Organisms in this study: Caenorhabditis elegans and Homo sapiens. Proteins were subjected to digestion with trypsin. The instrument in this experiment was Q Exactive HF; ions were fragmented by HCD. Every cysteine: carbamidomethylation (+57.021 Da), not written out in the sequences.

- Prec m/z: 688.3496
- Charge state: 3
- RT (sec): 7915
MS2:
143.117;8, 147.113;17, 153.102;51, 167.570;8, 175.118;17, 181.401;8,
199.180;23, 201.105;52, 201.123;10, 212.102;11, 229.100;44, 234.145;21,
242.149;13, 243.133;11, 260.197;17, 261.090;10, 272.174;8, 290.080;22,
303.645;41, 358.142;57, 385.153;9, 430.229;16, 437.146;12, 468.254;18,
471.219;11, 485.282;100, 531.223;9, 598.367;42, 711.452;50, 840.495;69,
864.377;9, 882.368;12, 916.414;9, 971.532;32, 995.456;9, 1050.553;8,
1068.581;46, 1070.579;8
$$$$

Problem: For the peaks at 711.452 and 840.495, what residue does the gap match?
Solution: The peaks are 129.043 apart, matching glutamate (E) with residue mass 129.043.

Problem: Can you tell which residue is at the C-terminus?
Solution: Arginine, written R.

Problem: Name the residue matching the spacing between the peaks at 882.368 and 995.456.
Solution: With a residue mass of 113.084, leucine or isoleucine (L/I) matches the gap of 113.088.

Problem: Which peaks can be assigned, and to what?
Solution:
175.118: y1 +R
485.282: y4 +PNV
598.367: y5 +L
711.452: y6 +I
840.495: y7 +E
971.532: y8 +M
1068.581: y9 +P
242.149: b2 +QL
531.223: b4 +CE
882.368: b7 +FFG
995.456: b8 +I
468.254: y4-17
385.153: b3-17
864.377: b7-18
201.105: int PM-28
212.102: int PN
229.100: int PM
243.133: int EI
261.090: int ME
290.080: int CE
358.142: int PME
437.146: int CEF

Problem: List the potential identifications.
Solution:
* QLCEFFGIPMEILPNVR	very strong

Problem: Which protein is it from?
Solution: Glycerol kinase (GK, P32189, Homo sapiens), residues 218 to 234.